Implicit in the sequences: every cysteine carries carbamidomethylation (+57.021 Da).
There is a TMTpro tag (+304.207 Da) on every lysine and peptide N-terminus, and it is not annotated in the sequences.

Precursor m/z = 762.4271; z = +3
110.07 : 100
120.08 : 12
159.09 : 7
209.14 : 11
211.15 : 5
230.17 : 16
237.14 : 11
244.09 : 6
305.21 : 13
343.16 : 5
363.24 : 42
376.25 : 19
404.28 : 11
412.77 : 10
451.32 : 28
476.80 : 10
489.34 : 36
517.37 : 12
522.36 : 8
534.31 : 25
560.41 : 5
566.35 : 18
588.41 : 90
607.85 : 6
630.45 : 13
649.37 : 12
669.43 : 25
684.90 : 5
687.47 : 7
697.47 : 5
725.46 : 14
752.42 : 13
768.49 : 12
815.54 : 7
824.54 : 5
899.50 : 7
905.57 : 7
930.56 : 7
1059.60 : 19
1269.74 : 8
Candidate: AIVHVQDFTAFWDK
Probability correct: 99%
PTMs: only the fixed ones; Molecular formula: C96[13C]14H163N21[15N]4O27; Cleavages seen: 12 of 13; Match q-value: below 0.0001; From protein: ATP-binding cassette sub-family C member 4 (Abcc4, E9Q236); Protein positions: 408-421; Organism: Mus musculus; Stretches of unproven order: T9-A10
Fragment ions: imm(H) (110.07) | imm(F) (120.08) | imm(W) (159.09) | int(VH-CO) (209.14) | int(VH) (237.14) | int(QD) (244.09) | intact tag (305.21) | int(VQD) (343.16) | b4++ (363.24) | b1+ (376.25) | b5++ (412.77) | y1+ (451.32) | b6++ (476.80) | b2+ (489.34) | b7++ (534.31) | a3+ (560.41) | y2+ (566.35) | b3+ (588.41) | b8++ (607.85) | b9-H2O++ (649.37) | b10-H2O++ (684.90) | a4+ (697.47) | b4+ (725.46) | y3+ (752.42) | b5+ (824.54) | y4+ (899.50)
Probably mixed in: VLLGQDEPLIHVFAK/3 at m/z 763.13, with y2+ (522.36) | b3+ (630.45) | y3+ (669.43) | b4+ (687.47) | y4+ (768.49) | b5+ (815.54) | b6+ (930.56) | b7+ (1059.60) | b9+ (1269.74)

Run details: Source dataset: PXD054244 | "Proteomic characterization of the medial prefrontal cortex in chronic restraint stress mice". The material is from Mus musculus. Medial prefrontal cortex lysed in SDS buffer with protease inhibitors, reduced with DTT, alkylated with iodoacetamide, acetone precipitated, digested, TMT labelled; LC-MS/MS on Orbitrap Fusion Lumos. The sample: material: medial prefrontal cortex. The protease here was trypsin. MS instrument: Orbitrap Fusion Lumos.